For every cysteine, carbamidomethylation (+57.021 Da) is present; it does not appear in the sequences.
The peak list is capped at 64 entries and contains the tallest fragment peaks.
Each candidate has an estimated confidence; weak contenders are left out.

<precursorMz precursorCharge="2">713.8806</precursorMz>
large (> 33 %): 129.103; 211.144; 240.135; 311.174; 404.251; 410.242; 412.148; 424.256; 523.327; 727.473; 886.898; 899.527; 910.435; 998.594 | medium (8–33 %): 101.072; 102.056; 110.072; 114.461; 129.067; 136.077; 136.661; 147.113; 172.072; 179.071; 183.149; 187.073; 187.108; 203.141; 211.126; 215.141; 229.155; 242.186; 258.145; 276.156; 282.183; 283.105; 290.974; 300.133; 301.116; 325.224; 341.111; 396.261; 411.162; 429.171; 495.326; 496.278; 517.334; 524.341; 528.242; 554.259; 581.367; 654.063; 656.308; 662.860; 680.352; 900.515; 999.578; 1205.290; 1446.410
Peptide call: AGNGEVGDPIIKEK
Est. probability: 0.99
Modified residues: none
Elemental formula: C61H103N17O22
Theoretical neutral mass: 1425.7464 Da
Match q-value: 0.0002
Organism: Marchantia polymorpha
Observed mass: 1425.747 Da
Ions assigned: a2+ at 101.072, imm E at 102.056, b2+ at 129.067, y1-H2O+ at 129.103, y1+ at 147.113, y2-H2O+ at 258.145, y2+ at 276.156, b4-NH3+ at 283.105, b4+ at 300.133, internal NGE at 301.116, y3+ at 404.251, b5-H2O+ at 411.162, b5-NH3+ at 412.148, b5+ at 429.171, y4+ at 517.334, b6+ at 528.242, internal PIIKE at 581.367, y6+ at 727.473, y8+ at 899.527, b10+ at 910.435, y9+ at 998.594

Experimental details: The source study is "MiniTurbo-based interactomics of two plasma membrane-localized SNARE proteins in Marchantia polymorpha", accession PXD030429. Sample organism: Marchantia polymorpha. The proteins were cleaved with trypsin. MS instrument: Q Exactive | fragmentation: HCD.